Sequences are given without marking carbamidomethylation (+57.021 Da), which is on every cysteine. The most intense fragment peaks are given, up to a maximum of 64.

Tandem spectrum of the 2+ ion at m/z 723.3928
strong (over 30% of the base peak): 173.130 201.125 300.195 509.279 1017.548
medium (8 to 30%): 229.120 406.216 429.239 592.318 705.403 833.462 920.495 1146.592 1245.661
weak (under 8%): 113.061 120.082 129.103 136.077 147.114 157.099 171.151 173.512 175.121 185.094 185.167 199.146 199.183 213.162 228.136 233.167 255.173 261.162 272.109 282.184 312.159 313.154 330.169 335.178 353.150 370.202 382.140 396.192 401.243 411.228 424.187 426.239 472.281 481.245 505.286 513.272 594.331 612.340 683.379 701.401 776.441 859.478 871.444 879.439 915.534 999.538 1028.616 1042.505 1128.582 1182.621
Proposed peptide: SIVEPSGALSVAGMK
Assignment confidence: confident, 99%
Modifications: none
Formula: C62H108N16O21S
Calculated monoisotopic mass: 1444.7596 Da
Mass error: +7.9 ppm
Explained intensity: 84%
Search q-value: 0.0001
Protein match: Threonine dehydratase, mitochondrial (ILV1, P00927)
Position in protein: 333-347
Protein's organism: Saccharomyces cerevisiae
Precursor neutral mass: 1444.771 Da
Peak labels: 129.103 y1-H2O+, 147.114 y1+, 157.099 int(PS-CO), 173.130 a2+, 185.094 int(PS), 185.167 int(IV-CO), 201.125 b2+, 213.162 int(IV), 228.136 int(VAG), 229.120 int(VE), 282.184 b3-H2O+, 300.195 b3+, 313.154 int(PSGA), 335.178 y3+, 401.243 a4+, 406.216 y4+, 411.228 b4-H2O+, 426.239 int(PSGAL), 429.239 b4+, 505.286 y5+, 509.279 y11++, 513.272 int(PSGALS), 592.318 y6+, 705.403 y7+, 776.441 y8+, 833.462 y9+, 920.495 y10+, 999.538 y11-H2O+, 1017.548 y11+, 1128.582 y12-H2O+, 1146.592 y12+, 1245.661 y13+

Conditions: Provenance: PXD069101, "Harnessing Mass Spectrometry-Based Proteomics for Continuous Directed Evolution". Organism(s): Saccharomyces cerevisiae. Sample details: method: nano C18 LC, Orbitrap Fusion DDA, label-free. The peptides result from digestion with trypsin. Fragment ions were generated by HCD.